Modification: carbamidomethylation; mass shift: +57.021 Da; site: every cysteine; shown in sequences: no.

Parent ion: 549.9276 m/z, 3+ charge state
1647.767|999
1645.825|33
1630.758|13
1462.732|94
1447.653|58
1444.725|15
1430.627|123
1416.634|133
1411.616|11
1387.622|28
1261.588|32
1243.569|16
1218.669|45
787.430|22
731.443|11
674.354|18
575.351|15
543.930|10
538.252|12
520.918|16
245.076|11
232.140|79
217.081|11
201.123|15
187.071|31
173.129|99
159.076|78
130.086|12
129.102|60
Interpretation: SLGESEEERRGADGR
Assignment confidence: 90%
Error: +0.1 ppm
Backbone bonds with an ion: 5 of 14
From protein: CEP250 coiled coil domain-containing protein (NEMVEDRAFT_v1g165346, A7S1K9)
Protein positions: 62-76
Neutral mass: 1646.761 Da
Residues the ladder does not order: G3-E4, S5-E8, R9-D13, G14-R15
Peak assignments: 173.129 a2, 201.123 b2, 232.140 y2, 520.918 y14³⁺, 543.930 parent-H2O³⁺, 787.430 y7, 1243.569 y11-H2O, 1261.588 y11, 1416.634 b13, 1430.627 y13-NH3, 1447.653 y13, 1647.767 parent

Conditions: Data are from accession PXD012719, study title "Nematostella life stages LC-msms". Sample: Nematostella vectensis. enzyme=trypsin. For these measurements the instrument was Q Exactive. Multiply charged fragments may be listed at their singly charged m/z, since the data were charge-deconvoluted.